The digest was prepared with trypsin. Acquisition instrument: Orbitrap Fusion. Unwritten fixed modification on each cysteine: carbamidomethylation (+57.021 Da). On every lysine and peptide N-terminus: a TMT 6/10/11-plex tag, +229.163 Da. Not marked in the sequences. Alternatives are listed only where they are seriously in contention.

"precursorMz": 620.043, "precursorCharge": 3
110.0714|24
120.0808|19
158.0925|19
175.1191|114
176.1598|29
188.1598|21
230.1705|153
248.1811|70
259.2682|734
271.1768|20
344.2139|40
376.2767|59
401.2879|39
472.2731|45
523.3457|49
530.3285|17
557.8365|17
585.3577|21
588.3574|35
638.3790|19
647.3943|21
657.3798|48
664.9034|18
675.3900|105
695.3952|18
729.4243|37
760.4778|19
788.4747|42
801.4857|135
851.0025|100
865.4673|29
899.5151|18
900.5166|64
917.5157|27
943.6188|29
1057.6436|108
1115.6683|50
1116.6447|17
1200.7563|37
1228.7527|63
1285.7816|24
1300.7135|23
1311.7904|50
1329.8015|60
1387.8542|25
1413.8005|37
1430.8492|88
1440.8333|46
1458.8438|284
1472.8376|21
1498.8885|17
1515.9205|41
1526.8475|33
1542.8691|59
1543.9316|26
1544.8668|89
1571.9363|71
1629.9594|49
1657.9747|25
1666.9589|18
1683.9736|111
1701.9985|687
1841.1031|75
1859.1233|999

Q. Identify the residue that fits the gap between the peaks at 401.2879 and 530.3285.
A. The spacing comes out at 129.0406. That corresponds to glutamate (E), residue mass 129.0426.

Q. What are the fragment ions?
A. y1-17 = 158.0925, y1 = 175.1191, cleaved tag = 230.1705, y2-17 = 271.1768, b1 = 344.2139, y3 = 401.2879, b2 = 472.2731, y4 = 530.3285, b6^2 = 557.8365, b3 = 585.3577, b8^2 = 664.9034, b9^2 = 729.4243, y7 = 801.4857, b5 = 1057.6436

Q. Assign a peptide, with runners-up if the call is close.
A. NQIKDGLTEILR
ID confidence: 99%

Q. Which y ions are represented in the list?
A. y1, y3, y4 and y7.

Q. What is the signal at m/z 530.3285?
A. m/z: 530.3285 | Ion: y4 | Description: the last 4 residues (EILR), charge 1+